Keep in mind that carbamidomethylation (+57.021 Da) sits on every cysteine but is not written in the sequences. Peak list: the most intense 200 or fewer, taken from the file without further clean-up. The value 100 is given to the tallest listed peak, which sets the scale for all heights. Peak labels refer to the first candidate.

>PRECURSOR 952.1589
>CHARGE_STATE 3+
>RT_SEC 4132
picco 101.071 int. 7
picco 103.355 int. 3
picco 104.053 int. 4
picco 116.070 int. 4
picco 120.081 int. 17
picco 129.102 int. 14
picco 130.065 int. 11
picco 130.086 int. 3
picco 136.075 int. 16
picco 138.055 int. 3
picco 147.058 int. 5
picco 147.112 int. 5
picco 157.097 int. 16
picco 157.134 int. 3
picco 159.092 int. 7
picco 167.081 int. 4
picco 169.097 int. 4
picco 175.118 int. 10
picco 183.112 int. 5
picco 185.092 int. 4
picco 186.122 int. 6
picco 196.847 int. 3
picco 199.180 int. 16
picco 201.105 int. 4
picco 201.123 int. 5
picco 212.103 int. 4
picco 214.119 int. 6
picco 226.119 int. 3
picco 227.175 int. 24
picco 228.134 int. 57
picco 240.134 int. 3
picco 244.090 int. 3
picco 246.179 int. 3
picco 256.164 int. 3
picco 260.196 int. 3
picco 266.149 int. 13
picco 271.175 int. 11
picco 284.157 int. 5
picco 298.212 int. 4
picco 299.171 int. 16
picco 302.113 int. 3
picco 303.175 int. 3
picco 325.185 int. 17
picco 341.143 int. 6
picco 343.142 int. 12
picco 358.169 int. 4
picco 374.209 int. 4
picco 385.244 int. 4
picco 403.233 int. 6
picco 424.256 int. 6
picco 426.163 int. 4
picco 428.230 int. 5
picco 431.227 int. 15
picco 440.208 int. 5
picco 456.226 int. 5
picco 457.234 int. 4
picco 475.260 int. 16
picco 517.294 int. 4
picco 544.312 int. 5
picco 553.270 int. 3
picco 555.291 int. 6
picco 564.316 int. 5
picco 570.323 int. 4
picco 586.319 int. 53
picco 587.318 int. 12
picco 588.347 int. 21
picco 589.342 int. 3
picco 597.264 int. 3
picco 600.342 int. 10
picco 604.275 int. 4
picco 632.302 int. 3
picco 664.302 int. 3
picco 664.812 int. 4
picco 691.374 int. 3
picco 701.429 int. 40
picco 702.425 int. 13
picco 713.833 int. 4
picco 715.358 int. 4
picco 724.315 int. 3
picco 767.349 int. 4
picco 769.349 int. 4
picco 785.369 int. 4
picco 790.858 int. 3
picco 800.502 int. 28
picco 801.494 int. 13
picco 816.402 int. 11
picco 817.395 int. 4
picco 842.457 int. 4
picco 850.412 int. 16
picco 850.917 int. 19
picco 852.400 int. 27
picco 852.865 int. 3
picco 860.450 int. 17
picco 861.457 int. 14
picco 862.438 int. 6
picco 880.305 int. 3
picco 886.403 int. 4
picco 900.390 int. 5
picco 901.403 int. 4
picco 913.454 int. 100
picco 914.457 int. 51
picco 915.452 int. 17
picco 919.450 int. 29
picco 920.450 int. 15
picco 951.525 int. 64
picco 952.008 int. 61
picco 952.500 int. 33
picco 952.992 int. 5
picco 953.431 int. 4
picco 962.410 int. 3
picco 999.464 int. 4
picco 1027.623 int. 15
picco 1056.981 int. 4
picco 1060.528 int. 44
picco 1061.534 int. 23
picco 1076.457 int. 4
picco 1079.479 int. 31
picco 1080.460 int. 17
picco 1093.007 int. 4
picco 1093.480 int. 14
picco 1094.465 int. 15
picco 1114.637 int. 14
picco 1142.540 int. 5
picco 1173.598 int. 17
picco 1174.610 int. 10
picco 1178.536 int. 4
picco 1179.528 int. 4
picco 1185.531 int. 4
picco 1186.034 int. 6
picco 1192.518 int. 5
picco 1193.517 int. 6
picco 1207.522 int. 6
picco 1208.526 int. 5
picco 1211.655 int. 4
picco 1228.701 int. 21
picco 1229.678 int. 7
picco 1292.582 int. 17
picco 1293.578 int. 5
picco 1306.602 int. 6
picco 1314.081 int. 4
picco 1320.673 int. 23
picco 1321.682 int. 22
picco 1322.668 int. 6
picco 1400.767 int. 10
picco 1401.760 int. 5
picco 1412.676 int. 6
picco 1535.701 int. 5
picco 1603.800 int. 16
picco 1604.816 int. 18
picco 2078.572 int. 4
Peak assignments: y7 701.429; y8 800.502; y12 1228.701; y6 588.347; int PNI 325.185; Imm-F 120.081; y5 475.260; Imm-Y 136.075; y10 1027.623; y11 1114.637; b3 343.142; y1 175.118; y14 1400.767; b5 555.291; int PNIV 424.256; y14 M+1 1401.760; b4 456.226; a4 428.230; y6-H2O 570.323; Imm-M 104.053; y4 374.209; y12-NH3 1211.655; a2 201.105; int DYF 426.163; b13-H2O++ 769.349; y3 303.175
Possible sequences: {"MPNIVCSKDYFVTANSNLVIITAGAR": 0.99}
Chemical formula: C125H204N34O38S2
Monoisotopic mass: 2853.4517 Da
Share of listed intensity explained: 18%
Cleavages seen: 14 of 25
Organism: Homo sapiens
Order not shown by the fragments: M1-N3, C6-V12, T13-A14, N17-L18, G24-A25

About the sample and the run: Species sampled: Homo sapiens. Experimental condition: material: ejaculated spermatozoa. enzyme=trypsin. The experiment used HCD for fragmentation.